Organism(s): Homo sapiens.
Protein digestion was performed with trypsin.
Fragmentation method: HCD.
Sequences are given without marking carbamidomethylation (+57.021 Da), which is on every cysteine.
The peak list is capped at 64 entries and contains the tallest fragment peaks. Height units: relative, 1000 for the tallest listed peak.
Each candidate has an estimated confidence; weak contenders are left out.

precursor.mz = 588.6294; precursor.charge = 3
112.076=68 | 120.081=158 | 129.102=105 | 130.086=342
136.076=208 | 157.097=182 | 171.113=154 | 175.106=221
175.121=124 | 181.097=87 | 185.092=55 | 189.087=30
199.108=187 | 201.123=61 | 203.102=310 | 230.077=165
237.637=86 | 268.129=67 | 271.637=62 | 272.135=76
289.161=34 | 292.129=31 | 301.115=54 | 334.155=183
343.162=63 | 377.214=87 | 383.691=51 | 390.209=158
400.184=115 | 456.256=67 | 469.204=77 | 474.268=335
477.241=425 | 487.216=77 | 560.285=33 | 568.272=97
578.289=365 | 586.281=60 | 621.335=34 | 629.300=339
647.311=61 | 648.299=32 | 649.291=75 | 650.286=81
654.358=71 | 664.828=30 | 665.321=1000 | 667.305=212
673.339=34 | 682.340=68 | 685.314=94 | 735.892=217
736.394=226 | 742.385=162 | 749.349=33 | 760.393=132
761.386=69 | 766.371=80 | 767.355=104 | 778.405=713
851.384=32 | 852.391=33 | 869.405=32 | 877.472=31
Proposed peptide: TTPTPSTNSVLSTSTNR
Confidence: near certain, 99%
Elemental formula: C71H122N22O30 | Calculated monoisotopic mass: 1762.8697 Da | Precursor mass error: -1.9 ppm | Intensity explained: 51% | Cleavages seen: 10 of 16 | Observed mass: 1762.866 Da | Residues the ladder does not order: P3-T4, P5-S9
Peak assignments:
171.113 int(TP-28)
175.106 a2
175.121 y1
181.097 int(TP-18)
185.092 b2-18
189.087 int(ST)
199.108 int(TP)
201.123 int(LS)
203.102 b2
272.135 y2-17
289.161 y2
390.209 y3
400.184 int(PSTN)
477.241 y4
487.216 int(PSTNS)
578.289 y5
586.281 int(PSTNSV)
647.311 y6-18
648.299 y6-17
665.321 y6
673.339 y13-18^2+
682.340 y13^2+
760.393 y7-18
778.405 y7
869.405 b9-18
877.472 y8